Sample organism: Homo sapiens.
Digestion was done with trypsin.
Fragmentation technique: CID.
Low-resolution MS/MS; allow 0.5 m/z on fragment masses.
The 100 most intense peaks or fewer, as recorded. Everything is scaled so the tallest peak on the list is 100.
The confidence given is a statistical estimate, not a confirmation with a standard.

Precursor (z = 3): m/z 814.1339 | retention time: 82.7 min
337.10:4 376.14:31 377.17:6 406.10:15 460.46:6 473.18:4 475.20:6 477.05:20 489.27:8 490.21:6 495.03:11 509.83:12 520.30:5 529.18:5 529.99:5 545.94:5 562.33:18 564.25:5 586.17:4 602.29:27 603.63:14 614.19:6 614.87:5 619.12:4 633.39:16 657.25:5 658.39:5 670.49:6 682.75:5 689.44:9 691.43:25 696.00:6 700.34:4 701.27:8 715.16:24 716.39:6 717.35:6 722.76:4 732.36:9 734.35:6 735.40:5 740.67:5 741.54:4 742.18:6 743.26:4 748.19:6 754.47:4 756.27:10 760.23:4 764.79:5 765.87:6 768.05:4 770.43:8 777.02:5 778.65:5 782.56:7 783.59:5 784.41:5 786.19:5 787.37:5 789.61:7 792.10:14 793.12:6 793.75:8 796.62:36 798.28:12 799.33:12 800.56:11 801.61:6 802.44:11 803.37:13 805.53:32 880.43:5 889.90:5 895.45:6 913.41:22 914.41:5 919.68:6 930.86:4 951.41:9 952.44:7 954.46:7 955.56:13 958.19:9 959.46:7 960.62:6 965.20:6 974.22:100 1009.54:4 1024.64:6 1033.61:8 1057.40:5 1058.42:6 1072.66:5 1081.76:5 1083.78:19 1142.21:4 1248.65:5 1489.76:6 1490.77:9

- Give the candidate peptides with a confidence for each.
  [TMT6plex]-QELGVSDVLGYVHPDLLK[TMT6plex]
Assignment confidence: 90%

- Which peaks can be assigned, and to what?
  376.14: y1 | 377.17: y1 iso1 | 489.27: y2 | 495.03: y11^3 | 562.33: y13^3 | 602.29: y3 | 657.25: b4 | 700.34: y4-NH3 | 717.35: y4 | 756.27: b5 | 951.41: y6 | 958.19: b7 | 1057.40: b8 | 1489.76: b12

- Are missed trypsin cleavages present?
  No missed sites.